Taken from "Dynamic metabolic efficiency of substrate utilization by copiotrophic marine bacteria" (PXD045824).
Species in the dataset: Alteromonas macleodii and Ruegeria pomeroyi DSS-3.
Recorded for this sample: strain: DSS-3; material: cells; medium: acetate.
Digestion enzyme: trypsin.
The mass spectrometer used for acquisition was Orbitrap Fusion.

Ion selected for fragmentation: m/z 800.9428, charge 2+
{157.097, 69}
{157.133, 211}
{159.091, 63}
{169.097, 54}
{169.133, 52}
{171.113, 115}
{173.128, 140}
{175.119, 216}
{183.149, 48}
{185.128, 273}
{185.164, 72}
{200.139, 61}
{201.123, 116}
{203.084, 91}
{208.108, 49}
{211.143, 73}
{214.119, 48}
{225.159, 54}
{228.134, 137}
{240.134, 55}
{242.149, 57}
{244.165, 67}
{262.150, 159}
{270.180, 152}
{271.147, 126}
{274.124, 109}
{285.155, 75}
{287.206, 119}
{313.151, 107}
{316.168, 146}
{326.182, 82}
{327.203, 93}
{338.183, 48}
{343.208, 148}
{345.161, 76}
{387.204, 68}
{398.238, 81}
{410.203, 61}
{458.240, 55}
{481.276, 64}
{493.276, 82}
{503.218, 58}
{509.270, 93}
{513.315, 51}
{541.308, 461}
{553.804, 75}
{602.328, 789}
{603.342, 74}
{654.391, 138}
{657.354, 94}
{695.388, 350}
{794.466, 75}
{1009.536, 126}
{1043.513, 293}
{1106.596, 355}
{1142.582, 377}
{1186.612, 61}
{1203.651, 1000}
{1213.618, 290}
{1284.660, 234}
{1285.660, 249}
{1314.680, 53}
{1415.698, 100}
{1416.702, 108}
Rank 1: LGVQPPSQVPLFYR
Probability: 0.99
Next best: -
Modified residues: none | Formula: C76H117N19O19 | Calculated monoisotopic mass: 1599.8773 Da | Error: -3.9 ppm | Species: Ruegeria pomeroyi | Observed mass: 1599.871 Da
Matched peaks:
171.113 → b2
175.119 → y1
270.180 → b3
285.155 → internal-GVQ
313.151 → internal-PSQ
338.183 → y2
398.238 → b4
410.203 → internal-QPPS
509.270 → internal-PPSQV
553.804 → y9 2+
602.328 → y10 2+
657.354 → y11-H2O 2+
695.388 → y5
1009.536 → y8
1106.596 → y9
1186.612 → y10-NH3
1203.651 → y10
1314.680 → y11-NH3